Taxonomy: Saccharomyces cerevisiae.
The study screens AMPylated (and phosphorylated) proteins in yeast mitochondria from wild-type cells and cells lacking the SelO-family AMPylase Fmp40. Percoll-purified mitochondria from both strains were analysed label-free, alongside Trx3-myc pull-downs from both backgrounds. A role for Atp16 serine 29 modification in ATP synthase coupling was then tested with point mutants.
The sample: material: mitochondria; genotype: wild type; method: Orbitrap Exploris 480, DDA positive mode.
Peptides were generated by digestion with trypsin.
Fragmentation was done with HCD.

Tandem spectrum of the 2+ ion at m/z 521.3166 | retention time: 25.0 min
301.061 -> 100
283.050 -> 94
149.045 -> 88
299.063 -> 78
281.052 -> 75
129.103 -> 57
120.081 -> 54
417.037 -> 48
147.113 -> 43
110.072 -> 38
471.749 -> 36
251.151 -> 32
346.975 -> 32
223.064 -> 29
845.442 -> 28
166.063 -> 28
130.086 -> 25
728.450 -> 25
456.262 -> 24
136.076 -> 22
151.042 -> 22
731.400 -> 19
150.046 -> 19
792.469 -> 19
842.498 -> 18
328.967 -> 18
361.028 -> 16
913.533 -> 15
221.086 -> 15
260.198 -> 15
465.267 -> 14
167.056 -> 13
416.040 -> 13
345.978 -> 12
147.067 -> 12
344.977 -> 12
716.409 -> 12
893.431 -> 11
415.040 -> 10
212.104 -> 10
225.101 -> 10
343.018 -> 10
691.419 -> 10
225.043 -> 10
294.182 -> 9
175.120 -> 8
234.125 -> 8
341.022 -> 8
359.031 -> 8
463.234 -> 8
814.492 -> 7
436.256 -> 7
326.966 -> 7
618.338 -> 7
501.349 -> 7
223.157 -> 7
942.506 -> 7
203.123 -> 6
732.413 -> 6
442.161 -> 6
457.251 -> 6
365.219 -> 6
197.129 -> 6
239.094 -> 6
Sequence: KANPLFVPR (confidence 90%)
Modifications: none
Calculated mass: 1040.6131 Da
Intensity explained: 8%
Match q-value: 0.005
Residues whose order the peaks leave open: P4-P8
Interpreted peaks:
120.081,imm F
175.120,y1
728.450,y6
842.498,y7
913.533,y8